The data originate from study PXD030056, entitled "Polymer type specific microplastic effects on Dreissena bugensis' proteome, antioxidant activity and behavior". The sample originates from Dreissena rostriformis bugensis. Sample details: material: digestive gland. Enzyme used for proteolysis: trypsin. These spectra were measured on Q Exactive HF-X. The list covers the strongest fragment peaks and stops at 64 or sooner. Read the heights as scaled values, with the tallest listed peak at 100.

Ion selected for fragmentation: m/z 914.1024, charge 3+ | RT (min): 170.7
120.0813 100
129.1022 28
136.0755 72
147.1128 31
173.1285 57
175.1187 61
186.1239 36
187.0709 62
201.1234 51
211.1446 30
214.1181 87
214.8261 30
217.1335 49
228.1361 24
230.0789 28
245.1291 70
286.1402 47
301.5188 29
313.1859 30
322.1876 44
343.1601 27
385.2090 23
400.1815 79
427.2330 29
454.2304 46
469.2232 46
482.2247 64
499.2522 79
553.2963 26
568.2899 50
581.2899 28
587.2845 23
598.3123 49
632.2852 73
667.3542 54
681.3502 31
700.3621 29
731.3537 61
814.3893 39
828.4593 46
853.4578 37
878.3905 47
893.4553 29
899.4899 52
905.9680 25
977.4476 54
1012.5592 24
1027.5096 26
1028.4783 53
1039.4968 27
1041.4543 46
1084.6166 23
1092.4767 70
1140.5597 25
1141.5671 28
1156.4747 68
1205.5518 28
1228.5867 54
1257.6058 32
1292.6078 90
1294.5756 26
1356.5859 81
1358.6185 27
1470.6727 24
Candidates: {"GEVNVVSINDPFISLDYM(ox)VYM(ox)FR": "near certain"}
Modifications: oxidation on M18 and oxidation on M21 | Chemical formula: C124H186N28O38S2 | Calculated monoisotopic mass: 2739.2924 Da | Intensity explained: 67% | Protein match: Glyceraldehyde-3-phosphate dehydrogenase (DPMN_123012, A0A9D4GTI0) | Location: 26-48
Matched peaks:
- imm F, 120.08
- int(VN), 214.12
- y10, 1356.59
- b5, 499.25
- b4, 400.18
- y4, 632.29
- imm Y, 136.08
- y8-CH4SO, 1092.48
- int(PF), 245.13
- y8, 1156.47
- b5-NH3, 482.22
- b2, 187.07
- y1, 175.12
- y5, 731.35
- int(SI-CO), 173.13
- y5-CH4SO, 667.35
- y7-CH4SO, 977.45
- y16²⁺, 1028.48
- int(SI), 201.12
- y4-CH4SO, 568.29
- int(PF-CO), 217.13
- b6, 598.31
- b3, 286.14
- y6, 878.39
- y7, 1041.45
- y3, 469.22
- y2, 322.19
- y6-CH4SO, 814.39
- int(VN-CO), 186.12
- int(VNV), 313.19
- int(ND), 230.08
- b6-NH3, 581.29
- int(EVN), 343.16
- b10, 1027.51
- int(IN), 228.14